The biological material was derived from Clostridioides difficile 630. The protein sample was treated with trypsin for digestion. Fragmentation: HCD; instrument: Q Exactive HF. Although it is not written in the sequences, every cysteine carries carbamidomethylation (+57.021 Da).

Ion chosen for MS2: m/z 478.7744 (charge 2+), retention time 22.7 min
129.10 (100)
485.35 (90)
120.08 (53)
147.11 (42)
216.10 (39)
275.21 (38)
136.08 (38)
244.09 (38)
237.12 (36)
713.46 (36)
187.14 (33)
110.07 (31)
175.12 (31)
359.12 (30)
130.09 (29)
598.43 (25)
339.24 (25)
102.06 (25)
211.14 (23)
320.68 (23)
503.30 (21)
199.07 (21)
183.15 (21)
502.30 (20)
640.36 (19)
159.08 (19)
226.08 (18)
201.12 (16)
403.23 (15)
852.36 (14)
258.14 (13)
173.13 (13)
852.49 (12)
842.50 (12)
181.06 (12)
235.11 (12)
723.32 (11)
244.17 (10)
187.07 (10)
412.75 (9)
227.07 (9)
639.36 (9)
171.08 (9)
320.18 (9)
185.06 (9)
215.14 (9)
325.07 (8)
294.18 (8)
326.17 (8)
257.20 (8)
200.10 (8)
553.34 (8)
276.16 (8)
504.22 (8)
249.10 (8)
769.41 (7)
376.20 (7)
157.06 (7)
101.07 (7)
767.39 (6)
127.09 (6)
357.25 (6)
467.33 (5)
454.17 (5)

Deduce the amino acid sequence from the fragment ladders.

The precursor ion (m/z 478.7744, charge 2+) has a neutral mass of 955.534 Da.

The y ladder begins at 19.018 (water plus a proton) and is read from the C-terminus:
y1 147.11: +128.09 = K
y2 275.21: +128.10 = K
y4 485.35: +210.14 = a gap that may be L/I + P (this step gives no order)
y5 598.43: +113.08 = L/I
y6 713.46: +115.03 = D
y7 842.50: +129.04 = E
End of the y ladder to MH+: 114.04 = N

Reading the b ions from the N-terminus, with a proton (1.007) as the start:
b2 244.09: +243.08 = a gap that may be D + Q, or E + N, or G + W (this step gives no order)
b3 359.12: +115.03 = D

What the steps support is NEDL{210.14}KK; they leave the rest open. I and L are not distinguished.

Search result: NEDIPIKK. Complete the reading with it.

210.14: PI, 210.137 by calculation
Whole peptide: calculated 955.534 Da, measured 955.534.

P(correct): 0.99
Identified fragments: 129.10 y1-H2O+, 485.35 y4+, 147.11 y1+, 216.10 a2+, 275.21 y2+, 244.09 b2+, 713.46 y6+, 359.12 b3+, 130.09 y1-NH3+, 598.43 y5+, 339.24 int PIK, 102.06 E immonium, 226.08 b2-H2O+, 842.50 y7+, 412.75 y7-H2O++, 227.07 b2-NH3+, 326.17 int DIP, 257.20 y2-H2O+, 467.33 y4-H2O+